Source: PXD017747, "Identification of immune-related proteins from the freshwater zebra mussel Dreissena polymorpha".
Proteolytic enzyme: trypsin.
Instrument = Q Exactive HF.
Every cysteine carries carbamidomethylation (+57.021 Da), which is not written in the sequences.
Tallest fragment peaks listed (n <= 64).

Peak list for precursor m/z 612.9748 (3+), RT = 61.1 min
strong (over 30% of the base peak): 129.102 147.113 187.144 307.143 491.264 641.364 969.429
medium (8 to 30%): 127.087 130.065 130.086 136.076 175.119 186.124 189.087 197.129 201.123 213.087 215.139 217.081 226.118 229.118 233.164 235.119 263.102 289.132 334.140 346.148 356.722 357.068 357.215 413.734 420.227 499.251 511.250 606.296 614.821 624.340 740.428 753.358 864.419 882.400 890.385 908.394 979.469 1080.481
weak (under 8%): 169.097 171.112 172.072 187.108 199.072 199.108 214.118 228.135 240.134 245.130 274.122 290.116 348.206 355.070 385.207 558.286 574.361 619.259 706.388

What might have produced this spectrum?
IKDLGNVQSEFDALCK
P(correct): 99%

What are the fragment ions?
147.113 y1+
307.143 y2+
420.227 y3+
491.264 y4+
606.296 y5+
753.358 y6+
882.400 y7+
969.429 y8+
357.215 b3+
641.364 b6+
740.428 b7+
129.102 y1-H2O+
130.086 y1-NH3+
289.132 y2-H2O+
290.116 y2-NH3+
624.340 b6-NH3+
334.140 internal FDA

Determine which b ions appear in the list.
b3, b6 and b7.

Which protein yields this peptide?
Eukaryotic translation initiation factor 3 subunit C (DPMN_006469, A0A9D4MRZ6), residues 122 to 137.